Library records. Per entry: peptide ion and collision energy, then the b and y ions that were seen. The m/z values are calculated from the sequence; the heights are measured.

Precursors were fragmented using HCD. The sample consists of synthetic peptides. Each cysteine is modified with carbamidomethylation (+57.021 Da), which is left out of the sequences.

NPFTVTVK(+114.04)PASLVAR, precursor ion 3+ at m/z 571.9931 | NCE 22
212.103 | 30 "b2"; 246.156 | 20 "y2";
345.224 | 20 "y3"; 357.219 | 380 "y7++";
359.171 | 40 "b3"; 458.309 | 30 "y4";
460.219 | 40 "b4"; 478.288 | 210 "y8++";
501.274 | 300 "b8++"; 527.822 | 60 "y9++";
545.341 | 110 "y5"; 559.287 | 40 "b5";
578.346 | 90 "y10++"; 585.319 | 50 "b10++";
616.378 | 50 "y6"; 627.880 | 50 "y11++";
628.835 | 20 "b11++"; 660.335 | 60 "b6";
678.404 | 100 "y12++"; 713.430 | 1000 "y7";
751.938 | 80 "y13++"; 759.404 | 90 "b7";
800.464 | 20 "y14++"; 955.568 | 30 "y8";
1001.541 | 70 "b8"

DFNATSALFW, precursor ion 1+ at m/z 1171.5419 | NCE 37
205.097 | 173 "y1"; 263.103 | 704 "b2";
352.166 | 204 "y2"; 377.146 | 1000 "b3";
448.183 | 684 "b4"; 549.230 | 133 "b5";
636.262 | 71 "b6"; 707.299 | 61 "b7"

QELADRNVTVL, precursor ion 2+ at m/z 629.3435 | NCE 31
132.102 | 427 "y1"; 231.170 | 561 "y2";
258.108 | 500 "b2"; 371.193 | 146 "b3";
463.738 | 293 "b8++"; 514.262 | 207 "b9++";
701.430 | 256 "y6"; 816.457 | 256 "y7";
827.401 | 207 "b7"; 887.495 | 768 "y8";
926.469 | 342 "b8"; 1000.579 | 1000 "y9";
1027.517 | 427 "b9"; 1126.585 | 207 "b10"

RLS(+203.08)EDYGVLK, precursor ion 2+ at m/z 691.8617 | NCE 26
147.113 | 510 "y1"; 260.197 | 640 "y2";
270.192 | 20 "b2"; 359.265 | 30 "y3";
416.287 | 70 "y4"; 562.267 | 70 "b8++";
579.350 | 970 "y5"; 689.346 | 90 "b4";
694.377 | 70 "y6"; 804.373 | 1000 "b5";
967.437 | 80 "b6"; 1024.458 | 210 "b7";
1123.527 | 830 "b8"; 1236.611 | 570 "b9"

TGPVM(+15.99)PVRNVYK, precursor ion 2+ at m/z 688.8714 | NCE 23
147.113 | 278 "y1"; 256.129 | 74 "b3";
310.176 | 519 "y2"; 355.198 | 130 "b4";
409.245 | 19 "y3"; 484.753 | 74 "b9++";
502.233 | 259 "b5"; 511.776 | 56 "y8++";
523.287 | 56 "y4"; 534.287 | 481 "b10++";
609.837 | 1000 "y10++"; 615.819 | 463 "b11++";
638.348 | 241 "y11++"; 679.389 | 222 "y5";
698.354 | 74 "b7"; 854.455 | 37 "b8";
875.510 | 556 "y7"; 1022.545 | 167 "y8";
1067.567 | 352 "b10"; 1230.630 | 204 "b11"